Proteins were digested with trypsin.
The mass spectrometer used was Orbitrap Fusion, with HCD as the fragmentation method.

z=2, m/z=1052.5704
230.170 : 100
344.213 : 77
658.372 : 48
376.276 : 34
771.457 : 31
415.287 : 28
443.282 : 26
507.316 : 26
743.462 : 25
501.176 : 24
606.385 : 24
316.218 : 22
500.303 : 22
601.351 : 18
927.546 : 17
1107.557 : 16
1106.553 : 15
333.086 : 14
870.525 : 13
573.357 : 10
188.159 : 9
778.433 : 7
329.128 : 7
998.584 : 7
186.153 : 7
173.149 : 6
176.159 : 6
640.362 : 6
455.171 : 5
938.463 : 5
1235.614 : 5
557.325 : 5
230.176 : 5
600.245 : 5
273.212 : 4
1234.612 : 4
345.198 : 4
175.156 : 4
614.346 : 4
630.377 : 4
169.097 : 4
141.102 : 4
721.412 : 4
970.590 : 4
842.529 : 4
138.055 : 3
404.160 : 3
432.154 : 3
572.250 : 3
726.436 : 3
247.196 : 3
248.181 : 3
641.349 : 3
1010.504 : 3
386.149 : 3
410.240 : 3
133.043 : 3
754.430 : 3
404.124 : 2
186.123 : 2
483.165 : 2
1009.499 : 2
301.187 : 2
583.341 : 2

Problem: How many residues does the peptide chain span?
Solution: The peptide is 17 residues long.

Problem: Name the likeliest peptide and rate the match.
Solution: [TMT6plex]-NVGTGLVGAPAC[Carbamidomethyl]GDVMK[TMT6plex]
Chance of being right: 99%

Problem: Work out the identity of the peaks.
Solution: imm(C(cam)) at 133.043 | int AP-CO at 141.102 | int AP at 169.097 | tag ion at 230.170 | a1 at 316.218 | int PAC[Carbamidomethyl] at 329.128 | int C[Carbamidomethyl]GD at 333.086 | b1 at 344.213 | y1 at 376.276 | int PAC[Carbamidomethyl]G at 386.149 | int AC[Carbamidomethyl]GD at 404.124 | a2 at 415.287 | int C[Carbamidomethyl]GDV at 432.154 | b2 at 443.282 | b3 at 500.303 | int PAC[Carbamidomethyl]GD at 501.176 | y2 at 507.316 | a4 at 573.357 | b4-H2O at 583.341 | int PAC[Carbamidomethyl]GDV at 600.245 | b4 at 601.351 | y3 at 606.385 | a5 at 630.377 | b5-H2O at 640.362 | b5-NH3 at 641.349 | b5 at 658.372 | y4 at 721.412 | a6 at 743.462 | b6-NH3 at 754.430 | b6 at 771.457 | y5 at 778.433 | a7 at 842.529 | b7 at 870.525 | b8 at 927.546 | y6 at 938.463 | a9 at 970.590 | b9 at 998.584 | y7 at 1009.499 | y8 at 1106.553 | y8 isotope at 1107.557 | y10 at 1234.612 | y10 isotope at 1235.614

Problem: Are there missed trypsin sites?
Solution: No missed cleavages.

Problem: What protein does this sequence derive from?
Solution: Iron-sulfur cluster assembly enzyme ISCU (Iscu, F6T7V8), residues 58 to 74; number of other genes with the same peptide: 1.

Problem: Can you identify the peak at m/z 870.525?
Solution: mz=870.525; ion=b7; description=the first 7 residues (NVGTGLV), charge 1+